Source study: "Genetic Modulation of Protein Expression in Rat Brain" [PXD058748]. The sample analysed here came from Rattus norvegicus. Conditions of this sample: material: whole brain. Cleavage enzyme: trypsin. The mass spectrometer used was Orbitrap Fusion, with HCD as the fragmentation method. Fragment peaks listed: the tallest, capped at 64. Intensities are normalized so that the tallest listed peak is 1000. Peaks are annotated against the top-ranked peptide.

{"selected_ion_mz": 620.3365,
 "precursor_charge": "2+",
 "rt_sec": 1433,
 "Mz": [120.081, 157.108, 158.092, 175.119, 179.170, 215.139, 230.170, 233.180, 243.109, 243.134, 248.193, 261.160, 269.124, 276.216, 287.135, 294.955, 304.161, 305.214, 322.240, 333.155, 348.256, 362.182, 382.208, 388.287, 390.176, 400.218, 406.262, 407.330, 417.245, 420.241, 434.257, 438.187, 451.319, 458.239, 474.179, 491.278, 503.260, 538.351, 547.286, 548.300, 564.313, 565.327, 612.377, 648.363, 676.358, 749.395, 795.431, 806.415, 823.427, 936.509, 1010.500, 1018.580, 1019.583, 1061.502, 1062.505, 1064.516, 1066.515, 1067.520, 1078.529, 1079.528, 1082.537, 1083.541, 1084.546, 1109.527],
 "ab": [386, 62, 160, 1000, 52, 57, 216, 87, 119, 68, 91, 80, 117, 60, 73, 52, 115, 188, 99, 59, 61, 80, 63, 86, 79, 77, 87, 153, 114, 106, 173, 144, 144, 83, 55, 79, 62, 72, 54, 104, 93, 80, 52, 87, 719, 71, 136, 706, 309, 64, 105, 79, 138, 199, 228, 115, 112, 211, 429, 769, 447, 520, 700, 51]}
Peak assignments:
120.081 imm. F
157.108 y(1)-H2O
158.092 y(1)-NH3
175.119 y(1)
243.109 internal GGQ
287.135 y(2)-NH3
304.161 y(2)
305.214 intact tag
333.155 internal GQF
390.176 internal GGQF
400.218 y(3)-NH3
406.262 a(1)
417.245 y(3)
434.257 b(1)
491.278 b(2)
547.286 y(4)-NH3
548.300 b(3)
564.313 y(4)
648.363 a(4)
676.358 b(4)
749.395 y(6)
795.431 a(5)
806.415 y(7)
823.427 b(5)
936.509 b(6)
Ranked matches:
1) (+304.21)-EGGQFLER	99%
Chemical formula: C48[13C]7H87N13[15N]2O17
Monoisotopic mass: 1238.6580 Da
Precursor error: +0.4 ppm
Share of listed intensity explained: 45%
Bond coverage: 7 of 7
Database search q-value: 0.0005
Protein: Pleckstrin and Sec7 domain containing 3 (Psd3, A0A8I5Y8H6)
Position in protein: 733-740
Measured neutral mass: 1238.658 Da
Order not fixed by the main ion series: none